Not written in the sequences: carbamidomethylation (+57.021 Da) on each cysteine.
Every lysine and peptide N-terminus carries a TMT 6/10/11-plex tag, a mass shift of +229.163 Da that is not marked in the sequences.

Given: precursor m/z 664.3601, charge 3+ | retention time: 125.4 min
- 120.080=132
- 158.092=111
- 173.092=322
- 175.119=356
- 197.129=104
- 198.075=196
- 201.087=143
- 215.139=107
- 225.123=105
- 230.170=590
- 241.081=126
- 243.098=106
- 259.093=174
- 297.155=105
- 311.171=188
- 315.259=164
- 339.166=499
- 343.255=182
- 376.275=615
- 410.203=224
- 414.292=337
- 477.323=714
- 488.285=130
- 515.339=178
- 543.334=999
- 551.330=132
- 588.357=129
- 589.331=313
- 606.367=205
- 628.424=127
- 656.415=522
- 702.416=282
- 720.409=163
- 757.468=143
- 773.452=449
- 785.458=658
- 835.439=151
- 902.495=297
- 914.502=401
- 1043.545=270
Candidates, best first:
1) IAQ(deam)LEEQ(deam)LDNETK - 95%
Mods: deamidation on Q3 and deamidation on Q7
Explained intensity: 66%
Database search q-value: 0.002
Taxon: Homo sapiens
Residues whose order the peaks leave open: none
Peak identities: y1 = 376.28 | y2 = 477.32 | y3 = 606.37 | y4 = 720.41 | y5 = 835.44 | b1 = 343.26 | b2 = 414.29 | b3 = 543.33 | b4 = 656.42 | b5 = 785.46 | b6 = 914.50 | b7 = 1043.55 | y3-18 = 588.36 | a1 = 315.26 | a3 = 515.34 | a4 = 628.42 | a5 = 757.47 | int AQ(deam)-28 = 173.09 | int AQ(deam) = 201.09 | int EE-18 = 241.08 | int EE = 259.09 | tag ion = 230.17

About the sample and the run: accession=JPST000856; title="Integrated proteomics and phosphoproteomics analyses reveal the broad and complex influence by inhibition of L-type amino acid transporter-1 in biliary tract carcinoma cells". Species of origin: Homo sapiens. The protein sample was treated with trypsin for digestion. The mass spectrometer was Q Exactive.